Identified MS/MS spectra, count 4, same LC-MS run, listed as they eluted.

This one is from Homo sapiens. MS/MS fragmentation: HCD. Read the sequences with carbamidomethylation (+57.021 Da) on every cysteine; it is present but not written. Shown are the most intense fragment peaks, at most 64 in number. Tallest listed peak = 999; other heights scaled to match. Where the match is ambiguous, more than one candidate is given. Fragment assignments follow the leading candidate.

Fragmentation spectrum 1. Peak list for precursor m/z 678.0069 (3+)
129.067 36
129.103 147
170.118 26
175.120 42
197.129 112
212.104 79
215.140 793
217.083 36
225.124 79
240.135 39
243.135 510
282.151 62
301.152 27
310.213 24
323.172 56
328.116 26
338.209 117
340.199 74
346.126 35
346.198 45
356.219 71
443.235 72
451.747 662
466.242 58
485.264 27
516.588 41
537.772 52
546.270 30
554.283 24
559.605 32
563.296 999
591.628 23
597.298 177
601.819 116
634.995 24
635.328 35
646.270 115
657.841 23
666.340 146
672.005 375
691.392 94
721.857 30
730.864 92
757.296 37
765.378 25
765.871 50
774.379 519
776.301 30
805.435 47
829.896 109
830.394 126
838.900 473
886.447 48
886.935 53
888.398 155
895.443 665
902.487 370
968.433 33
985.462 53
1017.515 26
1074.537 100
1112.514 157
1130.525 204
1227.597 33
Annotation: 175.120 y1+ +R, 466.242 y4+ +SGF, 563.296 y5+ +P, 282.151 y5++, 691.392 y6+ +K, 346.198 y6++, 805.435 y7+ +N, 902.487 y8+ +P, 451.747 y8++, 1017.515 y9+ +D, 1074.537 y10+ +G, 537.772 y10++, 601.819 y11++ +K, 666.340 y12++ +E, 730.864 y13++ +E, 774.379 y14++ +S, 838.900 y15++ +E, 559.605 y15+++, 895.443 y16++ +L, 597.298 y16+++, 634.995 y17+++ +I, 243.135 b2+ +EI, 356.219 b3+ +L, 485.264 b4+ +E, 1130.525 b10+, 546.270 y5-NH3+, 443.235 y8-NH3++, 721.857 y13-H2O++, 765.378 y14-H2O++, 765.871 y14-NH3++, 829.896 y15-H2O++, 886.935 y16-NH3++, 225.124 b2-H2O+, 338.209 b3-H2O+, 554.283 b5-H2O+, 1112.514 b10-H2O+, 215.140 a2+, 672.005 precursor-H2O+++, 212.104 int. PN, 217.083 int. ES, 301.152 int. KGD, 328.116 int. ESE-H2O, 340.199 int. PNK, 346.126 int. ESE, 635.328 y17+++ M+1, 830.394 y15-H2O++ M+1
First choice: EILESEEKGDPNKPSGFR
How sure: 99%
Modified residues: none; Calculated monoisotopic mass: 2030.9909 Da; Intensity explained: 89%; Protein: PDZ and LIM domain protein 1 (PDLIM1, O00151); Location: 221-238; Order not shown by the fragments: S15-F17

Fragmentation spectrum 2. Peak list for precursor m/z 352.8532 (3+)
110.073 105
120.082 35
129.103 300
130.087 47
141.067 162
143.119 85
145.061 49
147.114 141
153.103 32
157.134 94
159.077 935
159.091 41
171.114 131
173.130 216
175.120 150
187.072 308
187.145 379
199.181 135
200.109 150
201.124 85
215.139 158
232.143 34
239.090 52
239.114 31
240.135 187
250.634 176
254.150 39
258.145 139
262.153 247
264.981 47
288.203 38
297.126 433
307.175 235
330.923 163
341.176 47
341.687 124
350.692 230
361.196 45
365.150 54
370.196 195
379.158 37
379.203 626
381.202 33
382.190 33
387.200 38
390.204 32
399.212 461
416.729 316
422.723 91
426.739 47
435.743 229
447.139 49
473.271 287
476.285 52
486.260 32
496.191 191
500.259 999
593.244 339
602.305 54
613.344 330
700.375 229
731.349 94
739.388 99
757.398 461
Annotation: 175.120 y1+ +R, 262.153 y2+ +S, 399.212 y3+ +H, 200.109 y3++, 500.259 y4+ +T, 250.634 y4++, 613.344 y5+ +L, 307.175 y5++, 700.375 y6+ +S, 350.692 y6++, 757.398 y7+ +G, 379.203 y7++, 435.743 y8++ +L, 187.072 b2+ +DA, 381.202 y3-H2O+, 382.190 y3-NH3+, 341.687 y6-H2O++, 739.388 y7-H2O+, 370.196 y7-H2O++, 426.739 y8-H2O++, 159.077 a2+, 143.119 int. LG-CO, 145.061 int. GS, 171.114 int. LG, 173.130 int. SL-CO, 187.145 int. LT-CO, 201.124 int. SL, 215.139 int. LT, 239.114 int. TH, 240.135 int. LGS-H2O, 258.145 int. LGS, 110.073 H immonium
First choice: DALGSLTHSR
How sure: 99%
Modified residues: none; Calculated monoisotopic mass: 1055.5360 Da; Intensity explained: 69%; Protein: Alpha-actinin-4 (ACTN4, O43707); Location: 503-512; Order not shown by the fragments: D1-A2

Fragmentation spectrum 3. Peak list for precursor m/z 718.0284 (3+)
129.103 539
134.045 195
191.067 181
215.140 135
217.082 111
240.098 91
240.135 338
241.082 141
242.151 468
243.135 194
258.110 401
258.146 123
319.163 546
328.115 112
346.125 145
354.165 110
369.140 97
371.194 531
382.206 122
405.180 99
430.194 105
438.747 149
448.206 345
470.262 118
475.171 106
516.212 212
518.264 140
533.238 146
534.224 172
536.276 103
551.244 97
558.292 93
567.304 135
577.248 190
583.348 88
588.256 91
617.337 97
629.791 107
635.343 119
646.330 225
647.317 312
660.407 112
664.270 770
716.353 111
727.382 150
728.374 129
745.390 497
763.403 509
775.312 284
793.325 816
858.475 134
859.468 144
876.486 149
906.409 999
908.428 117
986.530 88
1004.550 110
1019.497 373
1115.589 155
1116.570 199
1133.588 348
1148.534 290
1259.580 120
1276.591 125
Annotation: 134.045 y1+ +D, 191.067 y2+ +G, 319.163 y3+ +K, 448.206 y4+ +E, 577.248 y5+ +E, 793.325 y7+ +ES, 906.409 y8+ +L, 1019.497 y9+ +I, 1148.534 y10+ +E, 1276.591 y11+ +Q, 646.330 y17+++, 551.244 b5+, 763.403 b7+ +LV, 876.486 b8+ +L, 1004.550 b9+ +Q, 1133.588 b10+ +E, 430.194 y4-H2O+, 775.312 y7-H2O+, 1259.580 y11-NH3+, 629.791 y11-H2O++, 533.238 b5-H2O+, 534.224 b5-NH3+, 745.390 b7-H2O+, 858.475 b8-H2O+, 986.530 b9-H2O+, 1116.570 b10-NH3+, 215.140 int. EI-CO, 217.082 int. ES, 240.098 int. QE-H2O, 240.135 int. EK-H2O, 242.151 int. LQ, 243.135 int. EI, 258.110 int. QE, 258.146 int. EK, 328.115 int. ESE-H2O, 346.125 int. ESE, 371.194 int. LQE, 470.262 int. VLQE, 475.171 int. ESEE
First choice: QSTSFLVLQEILESEEKGD
How sure: 99%
Modified residues: none; Calculated monoisotopic mass: 2151.0583 Da; Intensity explained: 70%; Protein: PDZ and LIM domain protein 1 (PDLIM1, O00151); Location: 212-230; Order not shown by the fragments: Q1-S2, T3-F5, L6-V7, E13-S14

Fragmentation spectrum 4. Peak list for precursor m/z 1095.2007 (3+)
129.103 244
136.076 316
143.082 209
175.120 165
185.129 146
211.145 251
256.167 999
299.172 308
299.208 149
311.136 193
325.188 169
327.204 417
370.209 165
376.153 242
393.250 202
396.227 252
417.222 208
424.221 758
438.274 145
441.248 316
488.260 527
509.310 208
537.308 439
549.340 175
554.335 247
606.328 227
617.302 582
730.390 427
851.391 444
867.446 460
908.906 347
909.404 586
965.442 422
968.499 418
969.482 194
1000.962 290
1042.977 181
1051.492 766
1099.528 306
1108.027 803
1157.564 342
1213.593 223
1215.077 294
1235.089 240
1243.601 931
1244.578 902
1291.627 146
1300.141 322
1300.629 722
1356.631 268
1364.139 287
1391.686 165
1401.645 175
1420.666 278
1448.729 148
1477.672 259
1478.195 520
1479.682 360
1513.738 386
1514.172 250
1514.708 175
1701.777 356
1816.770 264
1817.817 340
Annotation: 175.120 y1+ +R, 417.222 y3+ +QN, 488.260 y4+ +A, 617.302 y5+ +E, 730.390 y6+ +L, 867.446 y7+ +H, 968.499 y8+ +T, 1099.528 y9+ +M, 1213.593 y10+ +N, 1300.629 y11+ +S, 1401.645 y12+ +T, 1701.777 y15+ +GEN, 851.391 y15++, 1816.770 y16+ +D, 908.906 y16++, 965.442 y17++ +I, 1000.962 y18++ +A, 1051.492 y19++ +T, 1108.027 y20++ +I, 1157.564 y21++ +V, 1215.077 y22++ +D, 1243.601 y23++ +G, 1300.141 y24++ +I, 1042.977 y19-NH3++, 1235.089 y23-NH3++, 1291.627 y24-NH3++, 185.129 int. LA, 299.172 int. LAN, 909.404 y16++ M+1
First choice: [Acetyl]-ALANLCIGDVITAIDGENTSNMTHLEAQNR
How sure: 99%
Modified residues: acetylation on the N-terminus; Calculated monoisotopic mass: 3282.5609 Da; Intensity explained: 51%; Protein: PDZ and LIM domain protein 1 (PDLIM1, O00151); Location: 40-69; Order not shown by the fragments: A1-C6, G16-N18, Q28-N29